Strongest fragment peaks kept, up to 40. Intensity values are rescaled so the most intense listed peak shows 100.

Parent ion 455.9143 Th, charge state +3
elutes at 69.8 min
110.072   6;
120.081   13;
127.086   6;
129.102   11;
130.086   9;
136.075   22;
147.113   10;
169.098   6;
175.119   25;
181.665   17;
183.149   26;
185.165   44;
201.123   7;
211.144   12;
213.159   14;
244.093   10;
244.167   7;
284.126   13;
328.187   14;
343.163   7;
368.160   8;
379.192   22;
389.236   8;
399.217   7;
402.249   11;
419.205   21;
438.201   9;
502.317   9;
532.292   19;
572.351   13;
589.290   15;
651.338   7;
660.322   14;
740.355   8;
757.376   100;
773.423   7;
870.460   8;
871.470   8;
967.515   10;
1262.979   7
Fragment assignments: immonium H at 110.072, internal AP at 169.098, y1 at 175.119, internal PL-CO at 183.149, a2 at 185.165, internal PL at 211.144, b2 at 213.159, internal DAP at 284.126, b3 at 328.187, y6^2+ at 379.192, y4 at 589.290, y5 at 660.322, y6-NH3 at 740.355, y6 at 757.376, y7 at 870.460, y7 M+1 at 871.470, b9 at 967.515
Leading candidate: LVDAPLPAW[Trp->Kynurenin]SHR
Reliability: probable, 90%
Modifications: oxidation to kynurenine on W9
Formula: C62H96N18O17
Calculated monoisotopic mass: 1364.7201 Da
Precursor mass error: +0.7 ppm
Matched intensity: 58%
Bonds covered: 8 of 11
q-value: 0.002
Source protein: Phthioceranic/hydroxyphthioceranic acid synthase (pks2, P9WQE9)
Protein positions: 881-892
Protein's organism: Mycobacterium tuberculosis
Order not fixed by the main ion series: L1-V2, A4-P5, S10-H11

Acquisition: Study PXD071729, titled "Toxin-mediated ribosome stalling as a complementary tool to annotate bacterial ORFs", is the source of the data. The sample originates from Mycobacterium tuberculosis H37Rv. Cleaved with trypsin. Analysis was carried out on Orbitrap Eclipse.